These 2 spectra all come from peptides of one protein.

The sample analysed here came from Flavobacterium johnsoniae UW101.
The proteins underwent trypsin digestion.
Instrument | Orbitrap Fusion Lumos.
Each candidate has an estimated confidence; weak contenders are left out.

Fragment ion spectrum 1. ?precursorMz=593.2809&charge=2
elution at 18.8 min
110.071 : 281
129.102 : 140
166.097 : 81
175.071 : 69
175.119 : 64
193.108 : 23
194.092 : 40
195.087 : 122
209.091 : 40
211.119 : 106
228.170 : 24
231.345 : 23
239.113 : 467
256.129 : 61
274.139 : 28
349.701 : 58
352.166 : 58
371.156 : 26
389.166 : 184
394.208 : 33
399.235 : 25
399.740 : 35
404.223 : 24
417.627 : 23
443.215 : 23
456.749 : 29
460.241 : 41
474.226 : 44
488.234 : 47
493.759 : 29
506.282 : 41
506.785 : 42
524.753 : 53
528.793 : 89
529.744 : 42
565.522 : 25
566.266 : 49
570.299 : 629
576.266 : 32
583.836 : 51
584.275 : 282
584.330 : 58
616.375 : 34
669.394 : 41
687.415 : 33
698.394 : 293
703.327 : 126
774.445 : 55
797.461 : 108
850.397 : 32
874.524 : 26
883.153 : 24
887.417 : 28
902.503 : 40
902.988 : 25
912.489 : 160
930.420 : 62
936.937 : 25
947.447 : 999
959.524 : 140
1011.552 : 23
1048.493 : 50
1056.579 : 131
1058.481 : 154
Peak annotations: 110.071 imm(H); 175.119 y1; 211.119 a2; 239.113 b2; 352.166 y5++; 474.226 y7++; 524.753 y8++; 566.266 y4; 584.275 prec-H2O++; 703.327 y5; 850.397 y6; 930.420 y7-NH3; 947.447 y7; 1048.493 y8
Assignment: HTPFHNNYR 0.99

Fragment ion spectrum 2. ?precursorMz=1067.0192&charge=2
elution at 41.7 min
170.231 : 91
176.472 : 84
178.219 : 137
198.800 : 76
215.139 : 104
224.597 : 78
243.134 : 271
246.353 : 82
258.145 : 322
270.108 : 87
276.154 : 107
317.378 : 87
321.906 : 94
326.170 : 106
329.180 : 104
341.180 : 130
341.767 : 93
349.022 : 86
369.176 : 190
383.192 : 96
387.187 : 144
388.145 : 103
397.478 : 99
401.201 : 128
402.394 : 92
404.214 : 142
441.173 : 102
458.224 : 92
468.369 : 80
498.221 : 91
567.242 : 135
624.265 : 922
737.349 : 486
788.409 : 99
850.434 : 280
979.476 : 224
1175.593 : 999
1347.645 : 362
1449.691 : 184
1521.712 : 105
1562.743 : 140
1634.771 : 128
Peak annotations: 215.139 a2; 243.134 b2; 258.145 y2-H2O; 270.108 int(GDP); 276.154 y2; 326.170 b3-H2O; 329.180 y3-H2O; 369.176 int(GDPV); 383.192 b4-H2O; 387.187 y4-NH3; 388.145 int(NTGD); 401.201 b4; 404.214 y4; 567.242 y5; 624.265 y6; 737.349 y7; 850.434 y8; 979.476 y9; 1175.593 y11; 1347.645 y13; 1562.743 y15
Assignment: IETGVANTGDPVEIIGM(diox)GAEK 0.90

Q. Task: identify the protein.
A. Elongation factor Tu (tuf, A5FIJ9).

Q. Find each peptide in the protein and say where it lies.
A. IETGVANTGDPVEIIGMGAEK (232-252), HTPFHNNYR (321-329).

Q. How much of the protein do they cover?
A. They account for 30 of the protein's 395 residues (8%).